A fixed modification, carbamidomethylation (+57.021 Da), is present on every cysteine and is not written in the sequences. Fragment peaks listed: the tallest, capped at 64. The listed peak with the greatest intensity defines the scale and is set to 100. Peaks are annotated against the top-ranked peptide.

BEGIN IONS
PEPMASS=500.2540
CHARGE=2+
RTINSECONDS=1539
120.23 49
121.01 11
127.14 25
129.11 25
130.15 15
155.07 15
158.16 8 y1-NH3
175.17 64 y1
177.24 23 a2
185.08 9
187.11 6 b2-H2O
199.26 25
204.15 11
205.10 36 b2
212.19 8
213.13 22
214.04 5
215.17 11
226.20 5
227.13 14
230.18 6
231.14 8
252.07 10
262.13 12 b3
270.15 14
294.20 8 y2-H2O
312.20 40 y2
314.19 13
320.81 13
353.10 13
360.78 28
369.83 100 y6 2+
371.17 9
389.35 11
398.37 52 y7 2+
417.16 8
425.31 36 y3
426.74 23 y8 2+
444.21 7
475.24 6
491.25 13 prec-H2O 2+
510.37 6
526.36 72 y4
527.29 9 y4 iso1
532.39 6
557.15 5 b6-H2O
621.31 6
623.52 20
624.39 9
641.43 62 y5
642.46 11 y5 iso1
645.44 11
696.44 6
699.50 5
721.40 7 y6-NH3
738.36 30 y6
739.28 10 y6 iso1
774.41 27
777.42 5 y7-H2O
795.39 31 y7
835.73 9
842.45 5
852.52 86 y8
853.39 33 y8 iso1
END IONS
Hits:
- FGGPDTLHR (99%)
Calculated mass: 998.4934 Da
Error: +0.1 ppm
Matched intensity: 61%
Backbone bonds with an ion: 8 of 8
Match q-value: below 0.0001
Measured neutral mass: 998.493 Da

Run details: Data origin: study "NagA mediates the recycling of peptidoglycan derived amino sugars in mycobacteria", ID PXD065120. organism=Mycolicibacterium smegmatis. The sample: material: whole cells; medium: Middlebrook 7H9; time: mid-exponential phase (OD600 0.8); genotype: wild type. Proteolytic enzyme: trypsin. Acquisition was done on Orbitrap Fusion. MS2 resolution: low (0.5 m/z tolerance).